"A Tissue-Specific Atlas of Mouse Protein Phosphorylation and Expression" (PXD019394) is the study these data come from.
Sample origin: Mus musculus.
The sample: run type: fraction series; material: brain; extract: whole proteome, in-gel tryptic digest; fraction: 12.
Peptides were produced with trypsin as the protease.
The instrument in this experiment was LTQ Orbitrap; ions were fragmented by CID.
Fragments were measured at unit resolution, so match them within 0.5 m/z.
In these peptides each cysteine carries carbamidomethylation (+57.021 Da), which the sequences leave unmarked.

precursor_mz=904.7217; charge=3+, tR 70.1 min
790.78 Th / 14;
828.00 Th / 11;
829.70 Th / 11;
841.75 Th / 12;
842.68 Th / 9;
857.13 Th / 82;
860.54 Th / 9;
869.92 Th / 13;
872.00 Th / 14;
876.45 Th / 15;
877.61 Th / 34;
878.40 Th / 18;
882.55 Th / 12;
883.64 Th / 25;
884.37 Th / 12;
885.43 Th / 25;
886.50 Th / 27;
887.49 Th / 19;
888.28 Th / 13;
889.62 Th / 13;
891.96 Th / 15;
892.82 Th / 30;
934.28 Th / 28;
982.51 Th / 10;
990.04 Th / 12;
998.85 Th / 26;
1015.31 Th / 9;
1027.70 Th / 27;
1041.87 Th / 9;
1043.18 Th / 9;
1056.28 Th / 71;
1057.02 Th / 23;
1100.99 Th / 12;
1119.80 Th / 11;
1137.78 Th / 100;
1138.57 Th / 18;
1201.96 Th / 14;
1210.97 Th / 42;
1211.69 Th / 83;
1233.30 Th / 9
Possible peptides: {"GSM(+15.99)FYDEDGDLAHEFYEETIVTK": "90%"}
Mods: oxidation on M3 | Elemental formula: C120H170N26O44S | Theoretical neutral mass: 2711.1585 Da | Precursor error: -5.6 ppm | Share of listed intensity explained: 38% | Bond coverage: 7 of 22 | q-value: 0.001 | Source protein: Tumor suppressor candidate 2 (Tusc2, Q9WVF8) | Taxon: Mus musculus | Order not shown by the fragments: G1-M3, D6-E7, G9-F15, Y16-V21, T22-K23
Peak assignments: 857.13: y21^3 or b15-18^2 | 876.45: y15^2 | 934.28: y16^2 | 982.51: y8 | 1056.28: y18^2 | 1137.78: y19^2 | 1210.97: y20^2 | 1233.30: b21^2